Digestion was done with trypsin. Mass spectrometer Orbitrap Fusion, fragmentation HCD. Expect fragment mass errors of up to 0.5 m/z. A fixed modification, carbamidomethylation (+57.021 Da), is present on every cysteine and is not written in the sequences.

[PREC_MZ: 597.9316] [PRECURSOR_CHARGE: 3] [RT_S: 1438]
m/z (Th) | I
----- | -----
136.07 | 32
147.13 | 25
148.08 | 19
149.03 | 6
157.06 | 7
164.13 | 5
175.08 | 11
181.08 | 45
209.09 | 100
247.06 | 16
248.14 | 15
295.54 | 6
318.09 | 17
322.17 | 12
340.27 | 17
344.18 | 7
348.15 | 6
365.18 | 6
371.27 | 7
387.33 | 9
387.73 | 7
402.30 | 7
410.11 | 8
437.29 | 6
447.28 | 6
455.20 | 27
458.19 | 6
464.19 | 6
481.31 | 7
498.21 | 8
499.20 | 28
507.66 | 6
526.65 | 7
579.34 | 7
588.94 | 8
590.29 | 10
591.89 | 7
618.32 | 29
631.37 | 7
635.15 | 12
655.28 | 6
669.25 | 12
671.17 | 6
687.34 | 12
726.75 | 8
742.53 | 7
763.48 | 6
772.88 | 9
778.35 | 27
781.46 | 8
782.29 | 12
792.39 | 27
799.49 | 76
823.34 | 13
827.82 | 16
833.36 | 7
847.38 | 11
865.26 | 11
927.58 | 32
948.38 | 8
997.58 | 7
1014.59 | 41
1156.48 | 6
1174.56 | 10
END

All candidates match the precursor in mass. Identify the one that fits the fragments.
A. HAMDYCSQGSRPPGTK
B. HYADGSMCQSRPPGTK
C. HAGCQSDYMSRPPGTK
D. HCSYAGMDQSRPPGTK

A = HAMDYCSQGSRPPGTK.

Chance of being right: 99%
Peak annotations: b2 (209.09) | y8 (799.49) | a2 (181.08) | y10 (1014.59) | imm Y (136.07) | y9 (927.58) | b5 (618.32) | y14^2+ (792.39) | b4 (455.20) | b6 (778.35) | y1 (147.13) | b3 (340.27) | y15^2+ (827.82) | b15^2+ (823.34) | b3-H2O (322.17) | y12^2+ (669.25) | b7-H2O (847.38) | b7 (865.26) | y11 (1174.56) | a5 (590.29) | b14^2+ (772.88) | y13^2+ (726.75) | y8-H2O (781.46) | y4 (402.30) | y7 (742.53) | y10-NH3 (997.58) | y5-H2O (481.31) | b4-H2O (437.29)